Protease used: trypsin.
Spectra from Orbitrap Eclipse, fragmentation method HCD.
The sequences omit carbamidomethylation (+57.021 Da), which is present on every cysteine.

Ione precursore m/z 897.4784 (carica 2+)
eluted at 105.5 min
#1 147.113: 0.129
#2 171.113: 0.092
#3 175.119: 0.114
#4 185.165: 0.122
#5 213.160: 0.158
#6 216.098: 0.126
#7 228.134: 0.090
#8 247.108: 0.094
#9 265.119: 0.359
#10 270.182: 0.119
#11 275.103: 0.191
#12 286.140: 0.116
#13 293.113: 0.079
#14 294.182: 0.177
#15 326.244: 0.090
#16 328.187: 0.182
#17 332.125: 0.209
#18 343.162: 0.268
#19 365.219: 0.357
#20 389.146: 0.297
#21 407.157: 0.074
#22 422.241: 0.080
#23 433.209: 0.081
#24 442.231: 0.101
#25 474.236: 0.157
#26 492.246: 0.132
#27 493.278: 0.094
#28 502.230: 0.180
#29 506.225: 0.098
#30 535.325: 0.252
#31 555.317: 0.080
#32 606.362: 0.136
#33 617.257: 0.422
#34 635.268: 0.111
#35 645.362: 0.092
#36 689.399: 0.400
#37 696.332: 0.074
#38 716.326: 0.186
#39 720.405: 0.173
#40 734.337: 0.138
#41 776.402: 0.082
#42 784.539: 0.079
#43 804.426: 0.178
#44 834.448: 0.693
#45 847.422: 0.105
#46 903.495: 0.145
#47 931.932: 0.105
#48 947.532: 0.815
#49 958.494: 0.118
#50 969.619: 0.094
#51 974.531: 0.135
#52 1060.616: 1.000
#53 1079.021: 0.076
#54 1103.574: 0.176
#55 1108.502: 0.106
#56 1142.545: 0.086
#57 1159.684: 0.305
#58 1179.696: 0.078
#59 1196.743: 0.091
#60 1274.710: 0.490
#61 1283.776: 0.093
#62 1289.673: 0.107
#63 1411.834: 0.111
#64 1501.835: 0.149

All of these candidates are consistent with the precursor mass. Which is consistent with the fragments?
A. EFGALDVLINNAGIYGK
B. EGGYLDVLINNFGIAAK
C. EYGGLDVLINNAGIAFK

The answer is EYGGLDVLINNAGIAFK, option C. The number of matched b and y ions is 1 for A, 12 for B and 17 for C.

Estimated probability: 0.99
Fragment assignments:
  147.113 y1
  171.113 int. GL
  228.134 int. IN
  265.119 a2
  275.103 b2-18
  286.140 int. GLD
  293.113 b2
  294.182 y2
  326.244 int. VLI
  332.125 b3-18
  343.162 int. GGLD
  365.219 y3
  389.146 b4-18
  407.157 b4
  502.230 b5-18
  535.325 y5
  606.362 y6
  617.257 b6-18
  635.268 b6
  716.326 b7-18
  720.405 y7
  734.337 b7
  834.448 y8
  847.422 b8
  947.532 y9
  1060.616 y10
  1159.684 y11
  1274.710 y12
  1501.835 y15
Apparently also in the isolation window: VIDVFAMPQSGTGVSVEAVDPVFQAK [z=3] - b2 213.160, b3 328.187, y4 493.278, b6 645.362, y6 689.399, b7 776.402, y7 804.426, y8 903.495, y9 974.531, y10 1103.574, y12 1289.673